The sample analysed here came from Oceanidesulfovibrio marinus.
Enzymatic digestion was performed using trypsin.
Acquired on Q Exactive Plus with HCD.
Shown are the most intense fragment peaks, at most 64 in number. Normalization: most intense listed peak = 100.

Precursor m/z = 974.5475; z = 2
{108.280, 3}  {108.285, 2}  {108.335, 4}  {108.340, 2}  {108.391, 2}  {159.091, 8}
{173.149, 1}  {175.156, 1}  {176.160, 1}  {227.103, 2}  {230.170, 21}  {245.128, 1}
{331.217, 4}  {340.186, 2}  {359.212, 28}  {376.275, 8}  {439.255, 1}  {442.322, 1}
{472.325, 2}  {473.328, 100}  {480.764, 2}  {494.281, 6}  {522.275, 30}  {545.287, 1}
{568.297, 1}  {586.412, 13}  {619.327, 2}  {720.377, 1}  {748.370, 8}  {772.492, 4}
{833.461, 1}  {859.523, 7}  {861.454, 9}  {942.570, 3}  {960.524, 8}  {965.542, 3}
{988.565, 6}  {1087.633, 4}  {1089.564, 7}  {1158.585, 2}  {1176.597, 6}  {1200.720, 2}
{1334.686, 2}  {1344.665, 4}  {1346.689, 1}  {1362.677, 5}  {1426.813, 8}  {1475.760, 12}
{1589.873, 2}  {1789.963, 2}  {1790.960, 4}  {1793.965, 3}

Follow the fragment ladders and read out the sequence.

The uncharged mass of the precursor at m/z 974.5475 (2+) is 1947.080 Da.

y series from the C-terminal end, starting value H2O + H+ (19.018):
y1 376.275: +357.257 = K(+229.16)
y2 473.328: +97.053 = P
y3 586.412: +113.084 = L/I
y4 772.492: +186.080 = W
y5 859.523: +87.031 = S
y6 988.565: +129.042 = E
y7 1087.633: +99.068 = V
y8 1200.720: +113.087 = L/I
y10 1426.813: +226.093 = a mass that would fit E + P
y11 1589.873: +163.060 = Y
Between the last y ion and the whole peptide (MH+): 358.21 = E with the terminal +229.16

Start at 1.007 (a proton) and follow the b series from the N-terminus:
b1 359.212: +358.205 = E with the terminal +229.16
b2 522.275: +163.063 = Y
b3 619.327: +97.052 = P
b4 748.370: +129.043 = E
b5 861.454: +113.084 = L/I
b6 960.524: +99.070 = V
b7 1089.564: +129.040 = E
b8 1176.597: +87.033 = S
b9 1362.677: +186.080 = W
b10 1475.760: +113.083 = L/I
(MH+ - H2O) less the final b ion: 454.32 = a mass that would fit K(+229.16) + P

The peptide in the match is (+229.16)-EYPELVESWLPK(+229.16), at 1947.076 Da by calculation. The steps do not tell L from I, so the letters chosen there are not shown by the ladders.

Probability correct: 99%
Fragment matches: y1 = 376.275, y2 = 473.328, y3 = 586.412, y4 = 772.492, y5 = 859.523, y6 = 988.565, y7 = 1087.633, y8 = 1200.720, y10 = 1426.813, y11 = 1589.873, b1 = 359.212, b2 = 522.275, b3 = 619.327, b4 = 748.370, b5 = 861.454, b6 = 960.524, b7 = 1089.564, b8 = 1176.597, b9 = 1362.677, b10 = 1475.760, b8-H2O = 1158.585, b9-H2O = 1344.665, a1 = 331.217, a2 = 494.281, a4 = 720.377, a5 = 833.461, a9 = 1334.686, precursor-H2O^2 = 965.542, PE internal = 227.103, PEL internal = 340.186, PELV internal = 439.255, PELVE internal = 568.297, W immonium = 159.091, intact tag = 230.170